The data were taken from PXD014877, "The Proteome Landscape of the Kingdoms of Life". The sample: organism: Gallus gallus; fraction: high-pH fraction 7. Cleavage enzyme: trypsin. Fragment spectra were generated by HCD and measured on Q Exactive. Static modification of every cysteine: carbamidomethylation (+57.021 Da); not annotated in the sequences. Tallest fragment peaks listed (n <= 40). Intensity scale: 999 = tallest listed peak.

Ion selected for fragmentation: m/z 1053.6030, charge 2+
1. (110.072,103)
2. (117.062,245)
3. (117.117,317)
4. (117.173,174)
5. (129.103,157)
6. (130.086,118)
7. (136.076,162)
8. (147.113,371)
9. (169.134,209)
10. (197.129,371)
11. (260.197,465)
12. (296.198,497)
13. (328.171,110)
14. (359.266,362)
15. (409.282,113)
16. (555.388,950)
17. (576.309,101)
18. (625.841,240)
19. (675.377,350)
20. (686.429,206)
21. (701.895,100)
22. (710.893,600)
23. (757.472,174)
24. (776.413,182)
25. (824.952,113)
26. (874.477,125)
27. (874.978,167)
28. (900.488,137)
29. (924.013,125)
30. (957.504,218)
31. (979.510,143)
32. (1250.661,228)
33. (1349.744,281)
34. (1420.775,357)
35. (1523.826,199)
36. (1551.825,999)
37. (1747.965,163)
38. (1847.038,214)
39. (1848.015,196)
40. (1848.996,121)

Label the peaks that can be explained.
129.103 (y(1)-H2O); 130.086 (y(1)-NH3); 147.113 (y(1)); 169.134 (int. PV-CO); 197.129 (int. PV); 260.197 (y(2)); 296.198 (int. PVV); 328.171 (int. MPV); 359.266 (y(3)); 409.282 (int. PVVI); 555.388 (y(5)); 576.309 (b(11)^2+); 625.841 (b(12)^2+); 675.377 (b(13)^2+); 686.429 (y(6)); 701.895 (b(14)-H2O^2+); 710.893 (b(14)^2+); 757.472 (y(7)); 776.413 (b(15)^2+); 824.952 (b(16)^2+); 874.477 (b(17)^2+); 874.978 (b(17)^2+ iso1); 900.488 (b(8)); 924.013 (b(18)^2+); 957.504 (b(9)); 1250.661 (b(12)); 1349.744 (b(13)); 1420.775 (b(14)); 1523.826 (a(15)); 1551.825 (b(15)); 1747.965 (b(17)); 1847.038 (b(18))

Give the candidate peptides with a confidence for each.
IREELASTGPPVVAMPVVIK
P(correct): 0.99
Other candidates: none

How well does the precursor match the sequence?
The computed m/z is 1053.6032; the error is therefore -0.2 ppm.

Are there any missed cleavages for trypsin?
Total missed: 1 (after R2).

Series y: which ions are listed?
y1, y2, y3, y5, y6 and y7.